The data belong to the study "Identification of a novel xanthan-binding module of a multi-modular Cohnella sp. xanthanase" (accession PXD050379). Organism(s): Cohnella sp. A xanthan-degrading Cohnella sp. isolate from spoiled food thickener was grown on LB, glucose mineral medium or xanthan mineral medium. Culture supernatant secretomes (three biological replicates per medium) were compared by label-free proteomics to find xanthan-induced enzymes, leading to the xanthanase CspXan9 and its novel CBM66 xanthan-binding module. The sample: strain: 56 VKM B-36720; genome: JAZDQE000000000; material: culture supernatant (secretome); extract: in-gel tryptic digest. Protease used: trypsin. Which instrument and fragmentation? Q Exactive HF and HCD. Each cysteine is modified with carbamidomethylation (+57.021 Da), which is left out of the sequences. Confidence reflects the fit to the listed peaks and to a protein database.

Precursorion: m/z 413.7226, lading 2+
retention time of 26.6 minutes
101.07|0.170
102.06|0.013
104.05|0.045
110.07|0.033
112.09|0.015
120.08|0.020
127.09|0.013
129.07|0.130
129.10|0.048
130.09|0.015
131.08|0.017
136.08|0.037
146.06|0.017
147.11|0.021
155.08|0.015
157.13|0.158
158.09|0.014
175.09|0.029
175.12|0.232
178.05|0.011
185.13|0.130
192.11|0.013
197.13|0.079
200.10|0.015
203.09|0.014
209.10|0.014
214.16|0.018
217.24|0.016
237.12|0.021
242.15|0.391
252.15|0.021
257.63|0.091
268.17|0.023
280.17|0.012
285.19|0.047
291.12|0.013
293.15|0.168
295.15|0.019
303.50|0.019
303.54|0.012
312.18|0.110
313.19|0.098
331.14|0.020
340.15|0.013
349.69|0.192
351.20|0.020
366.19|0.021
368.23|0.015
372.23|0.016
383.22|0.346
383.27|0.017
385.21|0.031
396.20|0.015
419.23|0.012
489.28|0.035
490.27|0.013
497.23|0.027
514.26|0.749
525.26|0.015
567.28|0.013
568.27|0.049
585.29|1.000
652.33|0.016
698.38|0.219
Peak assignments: y1 = 175.12; y2 = 312.18; y3 = 383.22; y4 = 514.26; y4^2+ = 257.63; y5 = 585.29; y5^2+ = 293.15; y6 = 698.38; y6^2+ = 349.69; y7^2+ = 385.21; b2 = 129.07; b3 = 242.15; b4 = 313.19; y1-NH3 = 158.09; y2-NH3 = 295.15; y3-NH3 = 366.19; y4-NH3 = 497.23; y5-NH3 = 568.27; a2 = 101.07; a3 = 214.16; a4 = 285.19; int(AL-CO) = 157.13; int(AM-CO) = 175.09; int(AL) = 185.13; int(AM) = 203.09; int(AH) = 209.10; int(MAH) = 340.15; imm. M = 104.05; imm. H = 110.07; imm. R-NH3 = 112.09
Peptide call: GALAMAHR
Chance of being right: 99%
Chemical formula: C34H59N13O9S
Calculated mass: 825.4279 Da
Precursor error: +3.3 ppm
Matched intensity: 87%
Backbone bonds with an ion: 7 of 7
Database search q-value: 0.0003
Protein match: Peptidyl-prolyl cis-trans isomerase (KB449_10660, A0ABT6TF17)
Measured neutral mass: 825.431 Da